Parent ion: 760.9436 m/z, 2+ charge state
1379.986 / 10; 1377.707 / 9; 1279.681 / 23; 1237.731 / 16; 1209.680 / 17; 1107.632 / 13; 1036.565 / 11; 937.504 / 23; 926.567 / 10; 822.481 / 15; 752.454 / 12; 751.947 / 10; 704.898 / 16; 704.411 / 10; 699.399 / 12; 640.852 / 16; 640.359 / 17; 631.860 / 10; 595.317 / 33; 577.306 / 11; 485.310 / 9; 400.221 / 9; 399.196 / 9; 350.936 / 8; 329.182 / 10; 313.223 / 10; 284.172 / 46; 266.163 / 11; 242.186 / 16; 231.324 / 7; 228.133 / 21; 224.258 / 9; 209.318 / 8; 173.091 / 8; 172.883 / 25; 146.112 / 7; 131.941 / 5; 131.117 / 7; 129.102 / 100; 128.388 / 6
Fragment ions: 284.172 -> y2 +HK | 399.196 -> y3 +D | 595.317 -> y5 +PV | 822.481 -> y7 +VK | 937.504 -> y8 +D | 1036.565 -> y9 +V | 1107.632 -> y10 +A | 1279.681 -> y12 +AT | 640.359 -> y12 2+ | 704.411 -> y13 2+ +K | 242.186 -> b2 +IK | 313.223 -> b3 +A | 485.310 -> b5 +TA | 699.399 -> b7 +VD | 926.567 -> b9 +VK | 1237.731 -> b12 +PVD | 129.102 -> y1-H2O | 266.163 -> y2-H2O | 577.306 -> y5-H2O | 751.947 -> prec-H2O 2+ | 173.091 -> int AT | 752.454 -> prec-H2O 2+ isotope
Ranking: {"IKATAVDVKPVDHK": 0.99}
Molecular formula: C68H117N19O20; Monoisotopic mass: 1519.8722 Da; Mass error: +0.3 ppm; Explained intensity: 68%; Neutral mass: 1519.873 Da

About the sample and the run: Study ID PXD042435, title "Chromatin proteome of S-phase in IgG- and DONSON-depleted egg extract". The sample originates from Xenopus laevis. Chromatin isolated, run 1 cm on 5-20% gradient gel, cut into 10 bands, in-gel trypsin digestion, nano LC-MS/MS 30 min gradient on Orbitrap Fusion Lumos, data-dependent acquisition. The sample: material: egg extract replicating chromatin; fraction: band 07. The proteins had been digested by trypsin. The instrument was Orbitrap Fusion Lumos.